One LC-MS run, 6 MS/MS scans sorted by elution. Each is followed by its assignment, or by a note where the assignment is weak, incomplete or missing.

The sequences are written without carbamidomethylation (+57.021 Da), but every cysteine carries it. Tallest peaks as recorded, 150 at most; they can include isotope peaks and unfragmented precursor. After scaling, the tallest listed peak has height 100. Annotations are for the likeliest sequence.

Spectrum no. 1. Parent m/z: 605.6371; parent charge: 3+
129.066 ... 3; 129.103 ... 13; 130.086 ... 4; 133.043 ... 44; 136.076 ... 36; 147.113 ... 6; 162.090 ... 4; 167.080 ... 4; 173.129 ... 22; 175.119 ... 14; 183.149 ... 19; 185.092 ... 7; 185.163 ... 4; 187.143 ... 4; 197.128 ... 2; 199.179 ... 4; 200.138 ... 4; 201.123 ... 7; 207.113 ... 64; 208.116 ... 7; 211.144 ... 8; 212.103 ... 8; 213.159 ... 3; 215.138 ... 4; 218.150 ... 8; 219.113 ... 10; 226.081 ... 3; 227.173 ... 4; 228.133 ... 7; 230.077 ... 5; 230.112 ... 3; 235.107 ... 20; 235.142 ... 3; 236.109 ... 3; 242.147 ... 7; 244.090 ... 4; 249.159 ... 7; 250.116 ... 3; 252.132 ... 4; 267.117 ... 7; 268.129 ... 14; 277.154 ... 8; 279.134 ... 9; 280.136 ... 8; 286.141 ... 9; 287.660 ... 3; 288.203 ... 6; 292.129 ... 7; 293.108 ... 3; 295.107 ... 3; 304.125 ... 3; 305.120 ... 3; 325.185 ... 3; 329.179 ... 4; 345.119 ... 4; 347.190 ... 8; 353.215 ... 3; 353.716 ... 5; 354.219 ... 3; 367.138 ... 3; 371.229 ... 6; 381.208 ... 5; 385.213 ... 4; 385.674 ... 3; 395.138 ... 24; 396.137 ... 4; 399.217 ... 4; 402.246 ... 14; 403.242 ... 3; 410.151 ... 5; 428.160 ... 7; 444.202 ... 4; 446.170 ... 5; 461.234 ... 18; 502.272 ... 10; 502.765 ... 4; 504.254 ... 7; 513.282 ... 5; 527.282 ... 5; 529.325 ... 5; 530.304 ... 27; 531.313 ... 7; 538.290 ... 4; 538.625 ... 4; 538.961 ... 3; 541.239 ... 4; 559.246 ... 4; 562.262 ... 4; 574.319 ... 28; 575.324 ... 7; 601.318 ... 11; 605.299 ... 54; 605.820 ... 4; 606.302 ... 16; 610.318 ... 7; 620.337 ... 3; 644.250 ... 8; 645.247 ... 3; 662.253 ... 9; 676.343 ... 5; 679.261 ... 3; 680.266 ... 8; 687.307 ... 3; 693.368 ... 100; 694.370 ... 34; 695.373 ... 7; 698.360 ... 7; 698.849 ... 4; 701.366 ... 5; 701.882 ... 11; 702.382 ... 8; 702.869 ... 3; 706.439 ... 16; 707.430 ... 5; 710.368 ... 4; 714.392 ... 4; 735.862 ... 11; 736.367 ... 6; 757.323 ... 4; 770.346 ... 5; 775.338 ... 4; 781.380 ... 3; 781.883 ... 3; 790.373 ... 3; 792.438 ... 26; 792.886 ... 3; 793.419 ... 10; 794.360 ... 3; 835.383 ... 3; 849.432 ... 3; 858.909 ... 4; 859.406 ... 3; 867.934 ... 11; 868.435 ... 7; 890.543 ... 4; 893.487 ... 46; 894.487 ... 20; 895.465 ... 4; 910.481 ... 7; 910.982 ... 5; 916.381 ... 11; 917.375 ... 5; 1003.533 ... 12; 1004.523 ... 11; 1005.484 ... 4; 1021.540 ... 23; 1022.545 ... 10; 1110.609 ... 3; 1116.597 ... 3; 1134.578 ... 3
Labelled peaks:
y_1 +R 175.119
y_2 +L 288.203
y_3 +N 402.246
y_4 +Q 530.304
y_5 +Y 693.368
y_5(2+) 347.190
y_6 +V 792.438
y_7 +T 893.487
y_8 +Q 1021.540
b_2 +SF 235.107
b_3 +C 395.138
b_6 +PST 680.266
y_4-NH3 513.282
y_5-NH3 676.343
y_8-H2O 1003.533
y_8-NH3 1004.523
y_8-H2O(2+) 502.272
y_8-NH3(2+) 502.765
y_13-NH3(2+) 781.883
b_7-H2O 775.338
a_2 207.113
p(3+) 605.299
internal PS-H2O 167.080
internal TV-CO 173.129
internal PS 185.092
internal TI-CO 187.143
internal TI-H2O 197.128
internal NL-CO 200.138
internal TV 201.123
internal QT-H2O 212.103
internal TI 215.138
internal NL 228.133
internal QT 230.112
internal IQ 242.147
internal PST-H2O 268.129
internal PST 286.141
internal YQ 292.129
internal QTV 329.179
internal CPST 446.170
internal PSTIQ 527.282
imm(C(cam)) 133.043
imm(Y) 136.076
a_2 isotope 208.116
b_2 isotope 236.109
y_5 isotope 694.370
y_5 2nd isotope 695.373
y_7 isotope 894.487
y_8 isotope 1022.545
Ranked matches:
* SFCPSTIQTVYQNLR selected as M+1 (99%)
Modifications: only the fixed ones
Elemental formula: C79H124N22O25S
Theoretical neutral mass: 1812.8829 Da
From protein: Saposin B-type domain-containing protein (PSYICH_LOCUS3014, A0A9P0G8F9)
Species: Psylliodes chrysocephalus
Neutral mass: 1813.889 Da (M+1 peak)

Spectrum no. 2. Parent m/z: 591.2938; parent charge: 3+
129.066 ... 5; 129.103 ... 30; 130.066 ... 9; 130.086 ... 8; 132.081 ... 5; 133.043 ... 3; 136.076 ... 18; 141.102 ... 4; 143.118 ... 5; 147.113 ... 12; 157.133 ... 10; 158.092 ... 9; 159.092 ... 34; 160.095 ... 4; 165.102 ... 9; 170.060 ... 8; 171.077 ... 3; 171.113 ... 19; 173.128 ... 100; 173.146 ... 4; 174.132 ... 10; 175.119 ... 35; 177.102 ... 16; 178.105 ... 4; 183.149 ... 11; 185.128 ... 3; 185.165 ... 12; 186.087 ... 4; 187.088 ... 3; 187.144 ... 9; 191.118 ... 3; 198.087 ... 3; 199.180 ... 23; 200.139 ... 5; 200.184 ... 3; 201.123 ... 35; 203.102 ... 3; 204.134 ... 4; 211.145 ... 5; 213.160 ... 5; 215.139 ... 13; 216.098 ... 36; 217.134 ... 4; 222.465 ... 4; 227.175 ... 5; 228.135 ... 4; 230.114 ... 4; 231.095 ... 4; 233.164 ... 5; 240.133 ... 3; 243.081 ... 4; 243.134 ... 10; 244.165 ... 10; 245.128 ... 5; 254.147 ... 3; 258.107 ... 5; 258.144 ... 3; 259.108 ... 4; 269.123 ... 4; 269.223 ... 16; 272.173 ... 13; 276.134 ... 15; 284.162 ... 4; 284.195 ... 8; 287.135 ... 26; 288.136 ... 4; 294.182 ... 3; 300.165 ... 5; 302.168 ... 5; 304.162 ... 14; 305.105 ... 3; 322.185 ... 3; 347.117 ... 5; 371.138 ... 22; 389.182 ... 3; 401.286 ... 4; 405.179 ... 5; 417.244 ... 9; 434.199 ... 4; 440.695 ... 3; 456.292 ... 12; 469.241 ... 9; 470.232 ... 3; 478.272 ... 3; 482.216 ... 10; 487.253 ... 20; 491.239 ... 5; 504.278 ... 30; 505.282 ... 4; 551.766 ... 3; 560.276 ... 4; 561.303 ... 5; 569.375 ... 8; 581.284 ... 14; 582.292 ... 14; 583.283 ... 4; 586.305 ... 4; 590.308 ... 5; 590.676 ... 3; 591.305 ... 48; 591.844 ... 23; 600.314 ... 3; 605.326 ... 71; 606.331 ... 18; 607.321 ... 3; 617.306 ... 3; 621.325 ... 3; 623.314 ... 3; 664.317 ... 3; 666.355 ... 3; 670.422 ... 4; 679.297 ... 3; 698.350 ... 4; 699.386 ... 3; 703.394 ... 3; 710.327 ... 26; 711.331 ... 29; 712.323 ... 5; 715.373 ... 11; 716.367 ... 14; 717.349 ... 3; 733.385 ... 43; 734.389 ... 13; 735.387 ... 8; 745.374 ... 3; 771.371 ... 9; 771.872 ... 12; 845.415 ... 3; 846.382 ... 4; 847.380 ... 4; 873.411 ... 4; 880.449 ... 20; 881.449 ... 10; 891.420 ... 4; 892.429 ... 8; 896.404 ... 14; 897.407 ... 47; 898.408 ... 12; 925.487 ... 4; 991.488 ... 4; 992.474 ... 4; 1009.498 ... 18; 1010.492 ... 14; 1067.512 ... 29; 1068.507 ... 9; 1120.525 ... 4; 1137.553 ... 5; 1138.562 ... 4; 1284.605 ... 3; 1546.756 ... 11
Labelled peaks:
y_1 +R 175.119
y_2 +E 304.162
y_3 +L 417.244
y_4 +S 504.278
y_5 +T 605.326
y_6 +Q 733.385
y_7 +F 880.449
y_8 +E 1009.498
y_9 +Q 1137.553
b_2 +SI 201.123
b_3 +T 302.168
b_5 +NA 487.253
b_8 +FQE 891.420
y_1-NH3 158.092
y_2-NH3 287.135
y_6-H2O 715.373
y_8-H2O 991.488
y_8-NH3 992.474
y_9-NH3 1120.525
y_9-H2O(2+) 560.276
b_3-H2O 284.162
b_5-H2O 469.241
b_8-H2O 873.411
a_2 173.128
internal FQE 405.179
a_2 isotope 174.132
y_2-NH3 isotope 288.136
y_4 isotope 505.282
y_5 isotope 606.331
y_6 isotope 734.389
y_6 2nd isotope 735.387
y_7 isotope 881.449
b_8 isotope 892.429
y_8 isotope 1010.492
y_9 isotope 1138.562
Ranked matches:
* SITNAFQEFQTSLER selected as M+1 (99%)
Modifications: none
Elemental formula: C77H119N21O27
Theoretical neutral mass: 1769.8584 Da
From protein: Acetyl-CoA carboxylase (PSYICH_LOCUS350, A0A9P0CJ11)
Species: Psylliodes chrysocephalus
Neutral mass: 1770.860 Da (M+1 peak)

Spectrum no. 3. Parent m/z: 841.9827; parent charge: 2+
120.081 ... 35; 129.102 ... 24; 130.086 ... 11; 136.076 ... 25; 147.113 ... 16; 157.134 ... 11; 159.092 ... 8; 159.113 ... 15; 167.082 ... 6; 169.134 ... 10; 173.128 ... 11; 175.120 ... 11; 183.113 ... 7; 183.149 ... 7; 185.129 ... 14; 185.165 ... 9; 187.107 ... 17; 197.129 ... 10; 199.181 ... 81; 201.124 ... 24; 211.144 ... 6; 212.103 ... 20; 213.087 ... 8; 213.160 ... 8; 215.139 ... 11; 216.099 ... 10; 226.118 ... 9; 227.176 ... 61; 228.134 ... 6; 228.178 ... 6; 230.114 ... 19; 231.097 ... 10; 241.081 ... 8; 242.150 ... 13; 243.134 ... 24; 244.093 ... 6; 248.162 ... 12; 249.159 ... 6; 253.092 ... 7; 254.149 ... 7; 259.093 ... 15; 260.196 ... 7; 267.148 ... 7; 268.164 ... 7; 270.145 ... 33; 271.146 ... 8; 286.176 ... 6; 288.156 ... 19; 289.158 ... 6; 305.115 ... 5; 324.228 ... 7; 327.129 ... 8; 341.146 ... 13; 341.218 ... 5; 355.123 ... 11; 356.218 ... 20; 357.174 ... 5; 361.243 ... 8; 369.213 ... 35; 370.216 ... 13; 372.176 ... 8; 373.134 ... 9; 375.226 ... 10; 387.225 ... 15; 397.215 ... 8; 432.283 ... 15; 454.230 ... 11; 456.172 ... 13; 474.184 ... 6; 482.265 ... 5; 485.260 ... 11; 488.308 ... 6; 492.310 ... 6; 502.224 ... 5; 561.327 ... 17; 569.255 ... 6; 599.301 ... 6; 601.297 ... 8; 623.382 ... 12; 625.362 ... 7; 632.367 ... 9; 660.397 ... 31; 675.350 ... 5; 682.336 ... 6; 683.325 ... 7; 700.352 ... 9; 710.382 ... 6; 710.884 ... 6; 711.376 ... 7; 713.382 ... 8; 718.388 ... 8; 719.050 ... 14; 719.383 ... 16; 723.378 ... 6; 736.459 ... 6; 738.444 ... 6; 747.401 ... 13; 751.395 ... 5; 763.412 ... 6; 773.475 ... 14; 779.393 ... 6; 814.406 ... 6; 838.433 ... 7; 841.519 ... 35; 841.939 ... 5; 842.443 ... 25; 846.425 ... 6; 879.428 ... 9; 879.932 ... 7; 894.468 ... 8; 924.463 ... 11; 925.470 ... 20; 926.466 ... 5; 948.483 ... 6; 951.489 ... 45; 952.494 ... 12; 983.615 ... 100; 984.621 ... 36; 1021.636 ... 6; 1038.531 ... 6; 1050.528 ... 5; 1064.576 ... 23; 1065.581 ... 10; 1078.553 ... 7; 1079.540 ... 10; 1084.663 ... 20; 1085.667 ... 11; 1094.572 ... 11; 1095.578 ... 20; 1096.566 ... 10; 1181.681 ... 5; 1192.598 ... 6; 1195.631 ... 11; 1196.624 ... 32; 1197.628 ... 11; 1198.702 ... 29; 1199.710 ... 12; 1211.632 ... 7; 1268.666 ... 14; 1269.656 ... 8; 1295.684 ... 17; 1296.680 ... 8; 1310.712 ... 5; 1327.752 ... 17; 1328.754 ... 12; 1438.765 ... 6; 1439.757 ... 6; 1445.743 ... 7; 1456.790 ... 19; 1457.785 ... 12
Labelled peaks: no ion series assigned
Ranked matches: no peptide assigned
Neutral mass: 1681.951 Da

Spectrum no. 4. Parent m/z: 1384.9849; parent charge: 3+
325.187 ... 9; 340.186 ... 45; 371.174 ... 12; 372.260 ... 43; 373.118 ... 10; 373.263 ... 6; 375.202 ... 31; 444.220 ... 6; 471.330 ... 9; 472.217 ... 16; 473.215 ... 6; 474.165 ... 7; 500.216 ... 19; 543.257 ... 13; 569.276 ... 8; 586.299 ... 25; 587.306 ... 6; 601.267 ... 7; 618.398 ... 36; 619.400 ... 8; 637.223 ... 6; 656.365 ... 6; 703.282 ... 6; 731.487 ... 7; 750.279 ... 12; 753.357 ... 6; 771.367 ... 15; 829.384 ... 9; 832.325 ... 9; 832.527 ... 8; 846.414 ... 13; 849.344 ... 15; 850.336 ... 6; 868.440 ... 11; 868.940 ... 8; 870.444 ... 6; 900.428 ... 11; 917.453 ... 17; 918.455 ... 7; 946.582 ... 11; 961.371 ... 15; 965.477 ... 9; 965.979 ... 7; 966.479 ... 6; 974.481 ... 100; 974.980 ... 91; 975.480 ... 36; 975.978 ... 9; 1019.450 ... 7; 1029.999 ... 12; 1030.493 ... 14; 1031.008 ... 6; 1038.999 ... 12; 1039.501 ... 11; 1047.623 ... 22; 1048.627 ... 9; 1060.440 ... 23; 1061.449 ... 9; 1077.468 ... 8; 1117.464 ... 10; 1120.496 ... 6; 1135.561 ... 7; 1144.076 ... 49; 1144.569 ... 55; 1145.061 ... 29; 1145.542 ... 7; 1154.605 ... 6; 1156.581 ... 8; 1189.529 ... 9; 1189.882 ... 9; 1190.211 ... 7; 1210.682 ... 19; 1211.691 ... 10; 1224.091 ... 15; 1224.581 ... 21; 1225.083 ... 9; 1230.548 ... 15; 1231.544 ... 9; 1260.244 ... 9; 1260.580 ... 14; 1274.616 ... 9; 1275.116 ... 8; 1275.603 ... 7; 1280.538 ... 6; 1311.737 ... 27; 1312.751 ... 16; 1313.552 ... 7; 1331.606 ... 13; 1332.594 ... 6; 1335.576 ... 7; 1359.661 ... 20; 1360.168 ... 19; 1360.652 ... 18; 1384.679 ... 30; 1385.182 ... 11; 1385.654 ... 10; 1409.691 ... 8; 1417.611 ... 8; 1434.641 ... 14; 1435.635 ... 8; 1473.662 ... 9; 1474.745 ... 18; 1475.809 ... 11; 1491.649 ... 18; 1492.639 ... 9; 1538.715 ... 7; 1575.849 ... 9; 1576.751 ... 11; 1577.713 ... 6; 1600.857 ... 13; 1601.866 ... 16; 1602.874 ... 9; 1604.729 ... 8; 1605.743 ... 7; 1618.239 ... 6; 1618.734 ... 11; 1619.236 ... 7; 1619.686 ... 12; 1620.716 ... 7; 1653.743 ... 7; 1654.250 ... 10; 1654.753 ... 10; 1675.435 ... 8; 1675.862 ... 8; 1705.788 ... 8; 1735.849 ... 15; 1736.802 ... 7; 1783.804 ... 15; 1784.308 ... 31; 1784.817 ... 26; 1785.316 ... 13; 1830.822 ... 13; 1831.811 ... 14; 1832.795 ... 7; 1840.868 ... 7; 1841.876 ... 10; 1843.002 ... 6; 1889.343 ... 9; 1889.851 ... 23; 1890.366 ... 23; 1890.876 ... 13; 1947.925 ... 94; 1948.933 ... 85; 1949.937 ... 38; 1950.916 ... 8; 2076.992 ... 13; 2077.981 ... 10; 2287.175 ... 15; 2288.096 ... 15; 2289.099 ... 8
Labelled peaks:
y_3 +KPK 372.260
y_4 +V 471.330
y_5 +F 618.398
y_6 +I 731.487
y_7 +T 832.527
y_8 +N 946.582
y_9 +T 1047.623
y_10 +Y 1210.682
y_11 +T 1311.737
y_11(2+) 656.365
y_13 +TY 1575.849
y_14 +C 1735.849
y_14(2+) 868.440
y_16 +PD 1947.925
y_16(2+) 974.481
y_17 +E 2076.992
y_17(2+) 1038.999
y_19 +PL 2287.175
y_19(2+) 1144.076
y_20(2+) +C 1224.091
y_21(2+) +T 1274.616
y_23(2+) +GL 1359.661
y_27(2+) 1618.239
y_28(2+) +A 1653.743
y_30(2+) +PY 1783.804
y_31(2+) +N 1840.868
y_32(2+) +P 1889.343
b_3 +FNL 375.202
b_5 +PN 586.299
b_7 +PY 846.414
b_8 +A 917.453
b_9 +C 1077.468
b_11 +EE 1335.576
b_12 +V 1434.641
b_13 +G 1491.649
b_14 +L 1604.729
b_15 +T 1705.788
y_16-H2O(2+) 965.477
y_17-H2O(2+) 1029.999
b_5-NH3 569.276
b_7-NH3 829.384
b_8-NH3 900.428
b_9-NH3 1060.440
b_12-NH3 1417.611
b_13-H2O 1473.662
a_14 1576.751
internal NLP 325.187
internal PLE 340.186
internal CPL 371.174
internal PDC 373.118
internal PNPY 472.217
internal PDCT 474.165
internal CPLE 500.216
internal PNPYA 543.257
internal PNPYAC 703.282
internal PYACEE 750.279
y_3 isotope 373.263
b_5 isotope 587.306
y_5 isotope 619.400
y_14(2+) isotope 868.940
b_8 isotope 918.455
y_16-H2O(2+) isotope 965.979
y_16-H2O(2+) 2nd isotope 966.479
y_16(2+) isotope 974.980
y_16(2+) 2nd isotope 975.480
y_16(2+) 3rd isotope 975.978
y_17-H2O(2+) isotope 1030.493
y_17(2+) isotope 1039.501
y_9 isotope 1048.627
b_9-NH3 isotope 1061.449
y_19(2+) isotope 1144.569
y_19(2+) 2nd isotope 1145.061
y_10 isotope 1211.691
y_21(2+) isotope 1275.116
y_23(2+) isotope 1360.168
b_12 isotope 1435.635
b_14 isotope 1605.743
y_27(2+) isotope 1618.734
y_27(2+) 2nd isotope 1619.236
y_28(2+) isotope 1654.250
y_28(2+) 2nd isotope 1654.753
y_30(2+) isotope 1784.308
y_30(2+) 2nd isotope 1784.817
y_30(2+) 3rd isotope 1785.316
y_32(2+) isotope 1889.851
y_32(2+) 2nd isotope 1890.366
y_32(2+) 3rd isotope 1890.876
y_16 isotope 1948.933
y_16 2nd isotope 1949.937
y_17 isotope 2077.981
Ranked matches:
* FNLPNPYACEEVGLTCPLEPDCTYTYTNTIFVKPK selected as M+1 (99%)
Modifications: only the fixed ones
Elemental formula: C187H279N43O58S3
Theoretical neutral mass: 4150.9366 Da
From protein: MD-2-related lipid-recognition domain-containing protein (PSYICH_LOCUS7343, A0A9P0CQ94)
Species: Psylliodes chrysocephalus
Neutral mass: 4151.933 Da (M+1 peak)

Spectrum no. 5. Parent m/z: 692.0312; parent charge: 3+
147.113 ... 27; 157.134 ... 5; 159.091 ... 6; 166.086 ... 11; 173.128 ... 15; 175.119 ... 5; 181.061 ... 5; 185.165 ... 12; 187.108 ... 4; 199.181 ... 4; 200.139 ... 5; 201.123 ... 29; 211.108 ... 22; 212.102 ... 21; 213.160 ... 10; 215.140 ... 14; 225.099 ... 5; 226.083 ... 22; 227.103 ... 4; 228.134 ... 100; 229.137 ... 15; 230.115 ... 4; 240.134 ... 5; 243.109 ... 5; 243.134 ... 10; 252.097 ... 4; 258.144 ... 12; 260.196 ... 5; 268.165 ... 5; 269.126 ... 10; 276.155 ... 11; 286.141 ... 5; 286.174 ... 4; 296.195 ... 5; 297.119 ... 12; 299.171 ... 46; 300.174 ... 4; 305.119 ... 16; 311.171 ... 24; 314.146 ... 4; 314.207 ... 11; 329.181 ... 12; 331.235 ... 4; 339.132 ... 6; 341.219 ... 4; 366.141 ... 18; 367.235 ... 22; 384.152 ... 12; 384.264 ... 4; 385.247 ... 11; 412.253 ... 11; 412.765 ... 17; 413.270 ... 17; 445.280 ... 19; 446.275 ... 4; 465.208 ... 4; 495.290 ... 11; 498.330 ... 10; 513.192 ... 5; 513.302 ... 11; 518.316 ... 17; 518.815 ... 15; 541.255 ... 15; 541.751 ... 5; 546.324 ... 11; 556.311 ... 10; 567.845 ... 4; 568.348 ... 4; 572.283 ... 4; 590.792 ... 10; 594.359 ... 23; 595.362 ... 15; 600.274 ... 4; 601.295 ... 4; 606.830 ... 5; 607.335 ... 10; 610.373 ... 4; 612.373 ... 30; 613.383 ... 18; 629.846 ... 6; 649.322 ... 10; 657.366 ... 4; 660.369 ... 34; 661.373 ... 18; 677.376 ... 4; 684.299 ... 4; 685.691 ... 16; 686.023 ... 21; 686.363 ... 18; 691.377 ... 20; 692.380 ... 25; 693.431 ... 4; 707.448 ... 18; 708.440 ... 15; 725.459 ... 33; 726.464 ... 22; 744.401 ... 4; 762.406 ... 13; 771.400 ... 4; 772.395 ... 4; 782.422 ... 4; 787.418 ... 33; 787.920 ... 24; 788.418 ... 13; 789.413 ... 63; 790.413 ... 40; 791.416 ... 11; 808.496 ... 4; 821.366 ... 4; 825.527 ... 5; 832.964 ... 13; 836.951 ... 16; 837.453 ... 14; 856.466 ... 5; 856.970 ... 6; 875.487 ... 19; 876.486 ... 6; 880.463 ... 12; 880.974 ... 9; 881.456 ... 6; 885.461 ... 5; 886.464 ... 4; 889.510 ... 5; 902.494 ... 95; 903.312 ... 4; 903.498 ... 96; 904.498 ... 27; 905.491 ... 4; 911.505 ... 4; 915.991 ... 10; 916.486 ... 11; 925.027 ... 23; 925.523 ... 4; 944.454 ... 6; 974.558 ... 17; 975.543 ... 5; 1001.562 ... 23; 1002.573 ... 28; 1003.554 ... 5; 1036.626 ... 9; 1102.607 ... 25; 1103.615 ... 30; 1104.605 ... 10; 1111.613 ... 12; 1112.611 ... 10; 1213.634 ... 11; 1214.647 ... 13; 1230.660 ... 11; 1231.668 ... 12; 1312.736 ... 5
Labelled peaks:
y_1 +K 147.113
y_2 +E 276.155
y_5 +MEI 649.322
y_6 +L 762.406
y_7 +L 875.487
y_8 +V 974.558
y_9 +H 1111.613
y_9(2+) 556.311
y_10(2+) +F 629.846
y_13(2+) +SDI 787.418
y_14(2+) +V 836.951
y_15(2+) +S 880.463
y_16(2+) +A 915.991
b_2 +QN 243.109
b_3 +A 314.146
y_2-H2O 258.144
y_6-H2O 744.401
y_11-H2O(2+) 677.376
b_2-H2O 225.099
b_2-NH3 226.083
b_3-NH3 297.119
b_4-NH3 384.152
b_7-H2O 684.299
b_9-H2O 944.454
b_10-H2O(2+) 541.255
b_11-H2O(2+) 590.792
p-H2O(3+) 685.691
b_10-H2O(2+) isotope 541.751
p-H2O(3+) isotope 686.023
p-H2O(3+) 2nd isotope 686.363
y_13(2+) isotope 787.920
y_13(2+) 2nd isotope 788.418
y_14(2+) isotope 837.453
y_7 isotope 876.486
y_16(2+) isotope 916.486
y_9 isotope 1112.611
Ranked matches:
* QNASVSDIFHVLLMEIEK selected as M+1 (99%)
Modifications: none
Elemental formula: C92H149N23O29S
Theoretical neutral mass: 2072.0612 Da
From protein: Rheb (PSYICH_LOCUS4302, A0A9P0CSN5)
Species: Psylliodes chrysocephalus
Neutral mass: 2073.072 Da (M+1 peak)

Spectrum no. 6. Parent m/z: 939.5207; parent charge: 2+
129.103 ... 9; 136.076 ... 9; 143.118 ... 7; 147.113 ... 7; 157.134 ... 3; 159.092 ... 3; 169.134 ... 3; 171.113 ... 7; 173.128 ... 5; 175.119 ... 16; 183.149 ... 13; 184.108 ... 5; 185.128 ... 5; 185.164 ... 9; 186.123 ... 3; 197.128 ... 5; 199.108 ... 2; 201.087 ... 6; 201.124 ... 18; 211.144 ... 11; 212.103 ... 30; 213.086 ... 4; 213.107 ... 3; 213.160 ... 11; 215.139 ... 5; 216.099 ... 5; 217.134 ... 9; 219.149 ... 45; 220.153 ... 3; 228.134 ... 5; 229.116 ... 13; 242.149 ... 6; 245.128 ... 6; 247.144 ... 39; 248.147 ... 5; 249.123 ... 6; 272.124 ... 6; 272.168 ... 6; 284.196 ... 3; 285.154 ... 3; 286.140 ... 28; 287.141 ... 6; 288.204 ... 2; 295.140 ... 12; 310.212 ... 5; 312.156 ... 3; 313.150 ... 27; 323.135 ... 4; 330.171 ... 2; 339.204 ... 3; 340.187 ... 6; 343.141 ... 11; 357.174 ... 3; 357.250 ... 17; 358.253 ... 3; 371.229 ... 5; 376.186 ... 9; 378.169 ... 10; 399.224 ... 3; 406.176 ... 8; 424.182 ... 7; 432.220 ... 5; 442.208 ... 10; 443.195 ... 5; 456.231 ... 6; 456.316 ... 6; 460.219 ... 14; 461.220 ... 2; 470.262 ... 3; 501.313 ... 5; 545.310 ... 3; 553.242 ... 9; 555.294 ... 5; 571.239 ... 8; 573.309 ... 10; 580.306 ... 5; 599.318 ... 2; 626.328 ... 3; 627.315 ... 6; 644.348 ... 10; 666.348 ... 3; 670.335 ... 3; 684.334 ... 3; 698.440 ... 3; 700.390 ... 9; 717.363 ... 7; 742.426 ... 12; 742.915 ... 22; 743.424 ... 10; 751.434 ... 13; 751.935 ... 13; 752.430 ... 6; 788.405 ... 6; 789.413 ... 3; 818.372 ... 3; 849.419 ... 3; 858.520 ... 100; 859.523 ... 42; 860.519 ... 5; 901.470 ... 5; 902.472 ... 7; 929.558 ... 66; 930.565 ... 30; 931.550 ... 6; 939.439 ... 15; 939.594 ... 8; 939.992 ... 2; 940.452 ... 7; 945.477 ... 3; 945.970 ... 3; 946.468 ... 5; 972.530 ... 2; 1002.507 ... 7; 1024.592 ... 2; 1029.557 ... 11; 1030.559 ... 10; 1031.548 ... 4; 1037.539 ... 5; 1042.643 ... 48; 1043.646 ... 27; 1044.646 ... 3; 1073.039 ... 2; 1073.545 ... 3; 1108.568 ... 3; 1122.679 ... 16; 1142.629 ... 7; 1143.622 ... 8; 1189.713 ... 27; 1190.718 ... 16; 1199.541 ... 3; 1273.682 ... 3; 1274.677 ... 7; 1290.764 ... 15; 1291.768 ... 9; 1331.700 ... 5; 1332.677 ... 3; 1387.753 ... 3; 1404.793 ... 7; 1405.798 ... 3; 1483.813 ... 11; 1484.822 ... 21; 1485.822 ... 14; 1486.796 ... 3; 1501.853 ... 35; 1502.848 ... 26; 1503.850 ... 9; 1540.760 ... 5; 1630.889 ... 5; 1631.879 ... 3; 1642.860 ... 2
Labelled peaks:
y_1 +R 175.119
y_2 +I 288.204
y_4 +NV 501.313
y_7 +PFL 858.520
y_8 +A 929.558
y_9 +L 1042.643
y_10 +F 1189.713
y_11 +T 1290.764
y_12 +N 1404.793
y_13 +P 1501.853
y_13(2+) 751.434
y_14 +E 1630.889
b_2 +FV 247.144
b_3 +E 376.186
y_13-NH3 1484.822
y_13-H2O(2+) 742.426
y_13-NH3(2+) 742.915
b_7-NH3 818.372
a_2 219.149
internal LA-CO 157.134
internal PN-CO 184.108
internal LA 185.128
internal VI-CO 185.164
internal VE-CO 201.124
internal PN 212.103
internal VI 213.160
internal NT 216.099
internal PF-CO 217.134
internal LN 228.134
internal VE 229.116
internal PF 245.128
internal TF 249.123
internal PNT-H2O 295.140
internal PNT 313.150
internal PNTF 460.219
internal PN isotope 213.107
a_2 isotope 220.153
b_2 isotope 248.147
internal PNTF isotope 461.220
y_13(2+) isotope 751.935
y_7 isotope 859.523
y_7 2nd isotope 860.519
y_8 isotope 930.565
y_9 isotope 1043.646
y_9 2nd isotope 1044.646
y_10 isotope 1190.718
y_11 isotope 1291.768
y_12 isotope 1405.798
y_13-NH3 isotope 1485.822
y_13 isotope 1502.848
y_13 2nd isotope 1503.850
y_14 isotope 1631.879
Ranked matches:
* FVEPNTFLAPFLNVIR selected as M+1 (99%)
Modifications: none
Elemental formula: C91H137N21O22
Theoretical neutral mass: 1876.0247 Da
From protein: SEC7 domain-containing protein (PSYICH_LOCUS6533, A0A9P0CM67)
Species: Psylliodes chrysocephalus
Neutral mass: 1877.027 Da (M+1 peak)

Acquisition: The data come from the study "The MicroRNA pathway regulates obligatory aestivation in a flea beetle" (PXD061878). Organism of origin: Psylliodes chrysocephalus. Peptides were produced with trypsin as the protease. Recorded with HCD fragmentation (instrument: Q Exactive).